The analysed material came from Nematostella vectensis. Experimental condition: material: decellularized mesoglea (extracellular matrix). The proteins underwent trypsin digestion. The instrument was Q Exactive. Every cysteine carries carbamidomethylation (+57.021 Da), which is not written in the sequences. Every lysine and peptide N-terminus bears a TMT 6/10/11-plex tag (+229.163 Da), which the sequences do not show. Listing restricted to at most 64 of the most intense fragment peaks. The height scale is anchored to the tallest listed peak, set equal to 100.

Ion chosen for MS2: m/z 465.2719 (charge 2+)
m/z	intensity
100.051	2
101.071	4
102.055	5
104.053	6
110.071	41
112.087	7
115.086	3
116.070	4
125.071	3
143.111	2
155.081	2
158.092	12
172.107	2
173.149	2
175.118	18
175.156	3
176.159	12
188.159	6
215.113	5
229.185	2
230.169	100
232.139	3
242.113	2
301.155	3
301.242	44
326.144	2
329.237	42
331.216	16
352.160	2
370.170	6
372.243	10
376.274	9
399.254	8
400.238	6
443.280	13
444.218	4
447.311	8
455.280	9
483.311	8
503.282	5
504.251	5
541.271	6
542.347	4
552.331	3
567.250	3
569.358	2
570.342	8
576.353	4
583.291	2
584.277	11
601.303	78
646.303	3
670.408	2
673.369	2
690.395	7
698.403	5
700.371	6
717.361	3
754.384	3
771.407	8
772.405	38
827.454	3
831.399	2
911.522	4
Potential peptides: {"VPGSQGR": 0.99}
Mods: only the fixed ones
Formula: C36[13C]4H69N12[15N]O12
Calculated monoisotopic mass: 928.5293 Da
Bond coverage: 6 of 6
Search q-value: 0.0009
Order taken from the database: none
Peak labels: 101.071 is imm Q, 112.087 is imm R-NH3, 158.092 is y1-NH3, 175.118 is y1, 215.113 is y2-NH3, 230.169 is whole tag, 232.139 is y2, 242.113 is internal-PGS, 301.155 is y6++, 301.242 is a1, 329.237 is b1, 370.170 is internal-PGSQ, 483.311 is b3, 504.251 is y5, 542.347 is a4, 552.331 is b4-H2O, 570.342 is b4, 583.291 is y6-H2O, 584.277 is y6-NH3, 601.303 is y6, 670.408 is a5, 698.403 is b5